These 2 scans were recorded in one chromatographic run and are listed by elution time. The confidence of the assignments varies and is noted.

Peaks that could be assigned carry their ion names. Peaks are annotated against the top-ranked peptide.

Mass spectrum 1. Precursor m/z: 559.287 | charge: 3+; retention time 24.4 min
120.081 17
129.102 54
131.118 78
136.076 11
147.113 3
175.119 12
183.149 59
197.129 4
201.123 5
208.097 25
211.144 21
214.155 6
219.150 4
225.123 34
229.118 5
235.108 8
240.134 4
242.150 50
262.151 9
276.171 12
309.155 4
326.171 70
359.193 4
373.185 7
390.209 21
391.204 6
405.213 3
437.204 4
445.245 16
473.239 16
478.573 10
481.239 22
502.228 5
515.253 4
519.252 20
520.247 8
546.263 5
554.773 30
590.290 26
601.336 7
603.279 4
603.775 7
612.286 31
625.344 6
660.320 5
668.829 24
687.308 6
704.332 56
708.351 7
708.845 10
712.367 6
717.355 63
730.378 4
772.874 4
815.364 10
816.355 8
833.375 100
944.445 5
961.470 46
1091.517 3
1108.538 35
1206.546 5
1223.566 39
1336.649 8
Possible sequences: unknown

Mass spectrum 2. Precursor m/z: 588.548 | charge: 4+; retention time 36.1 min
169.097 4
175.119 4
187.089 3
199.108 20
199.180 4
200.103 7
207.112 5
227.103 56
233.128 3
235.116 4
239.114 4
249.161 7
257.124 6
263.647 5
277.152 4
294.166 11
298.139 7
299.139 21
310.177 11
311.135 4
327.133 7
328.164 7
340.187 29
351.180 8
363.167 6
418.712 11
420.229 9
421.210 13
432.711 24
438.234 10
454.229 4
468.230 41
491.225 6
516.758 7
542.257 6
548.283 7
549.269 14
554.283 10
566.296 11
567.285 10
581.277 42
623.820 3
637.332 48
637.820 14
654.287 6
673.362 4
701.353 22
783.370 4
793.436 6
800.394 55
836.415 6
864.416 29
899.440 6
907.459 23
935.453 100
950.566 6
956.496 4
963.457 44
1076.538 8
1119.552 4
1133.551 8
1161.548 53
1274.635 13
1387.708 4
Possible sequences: no peptide assigned
Some peaks fit a peptide that may have been co-isolated: RHPYFYAPELLYYAQQYK, 4+, precursor 588.30. Ions: 294.166 b_2 | 310.177 y_2 | 438.234 y_3 | 554.283 b_4 | 566.296 y_4 | 637.332 y_5 | 701.353 b_5 | 800.394 y_6 | 864.416 b_6 | 935.453 b_7 | 963.457 y_7 | 1076.538 y_8 | 1161.548 b_9 | 1274.635 b_10 | 1387.708 b_11

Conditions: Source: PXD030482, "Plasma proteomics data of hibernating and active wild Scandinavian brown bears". Organism(s): Ursus arctos arctos. Plasma proteomics of wild subadult Scandinavian brown bears sampled during hibernation (winter) and in the active state (summer). Paired winter and summer samples from the same bears allow identification of proteins linked to hibernation physiology. EDTA plasma denatured with deoxycholate, reduced, alkylated, 50K MWCO filtration, permeate trypsin digested, StageTip desalted; nanoLC (C18, 60 min gradient) Q Exactive HF, data-dependent top-20 HCD, positive mode. Conditions of this sample: material: blood plasma (EDTA); extract: 50K MWCO filter permeate. Proteins were cut into peptides with trypsin. Instrument = Q Exactive HF; fragmentation = HCD.